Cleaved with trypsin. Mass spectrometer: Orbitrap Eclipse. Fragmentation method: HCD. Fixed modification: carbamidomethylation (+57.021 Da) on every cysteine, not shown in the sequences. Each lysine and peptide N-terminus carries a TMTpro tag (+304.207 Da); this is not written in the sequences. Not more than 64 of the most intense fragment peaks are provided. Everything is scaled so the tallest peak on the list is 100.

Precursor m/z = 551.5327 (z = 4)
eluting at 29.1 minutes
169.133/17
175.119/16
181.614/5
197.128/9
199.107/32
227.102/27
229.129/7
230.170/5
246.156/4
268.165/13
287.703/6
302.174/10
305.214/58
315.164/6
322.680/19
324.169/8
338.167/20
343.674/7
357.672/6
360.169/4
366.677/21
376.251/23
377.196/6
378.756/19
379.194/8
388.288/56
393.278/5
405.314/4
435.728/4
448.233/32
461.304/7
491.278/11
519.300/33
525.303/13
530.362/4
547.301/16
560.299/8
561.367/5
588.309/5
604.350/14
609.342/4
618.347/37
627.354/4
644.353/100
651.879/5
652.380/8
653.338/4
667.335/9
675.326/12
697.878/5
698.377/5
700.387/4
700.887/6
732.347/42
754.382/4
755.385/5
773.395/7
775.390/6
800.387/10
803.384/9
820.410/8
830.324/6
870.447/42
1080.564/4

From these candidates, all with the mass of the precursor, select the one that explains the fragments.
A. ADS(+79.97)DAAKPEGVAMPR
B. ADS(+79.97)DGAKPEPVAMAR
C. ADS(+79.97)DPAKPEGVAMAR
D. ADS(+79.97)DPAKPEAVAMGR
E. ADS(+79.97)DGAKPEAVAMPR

ADS(+79.97)DGAKPEPVAMAR, labeled B.

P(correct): 0.99
Fragment matches: 644.35 -> y6, 305.21 -> whole tag, 870.45 -> y8, 732.35 -> b5-H3PO4, 618.35 -> b7-H3PO4(2+), 448.23 -> y4, 199.11 -> int. PE-CO, 227.10 -> int. PE, 376.25 -> b1, 322.68 -> y6(2+), 169.13 -> int. PV-CO, 547.30 -> y5, 175.12 -> y1, 268.17 -> int. PVA, 675.33 -> b4-H3PO4, 491.28 -> b2, 667.34 -> b7(2+), 197.13 -> int. PV, 803.38 -> b6-H3PO4, 652.38 -> y9(2+) iso1, 560.30 -> b3-H3PO4, 773.40 -> y7, 229.13 -> y2-NH3, 830.32 -> b5, 377.20 -> y3, 755.39 -> y7-H2O, 651.88 -> y9(2+), 561.37 -> int. GAK, 530.36 -> int. KP, 246.16 -> y2, 360.17 -> y3-NH3, 435.73 -> y8(2+)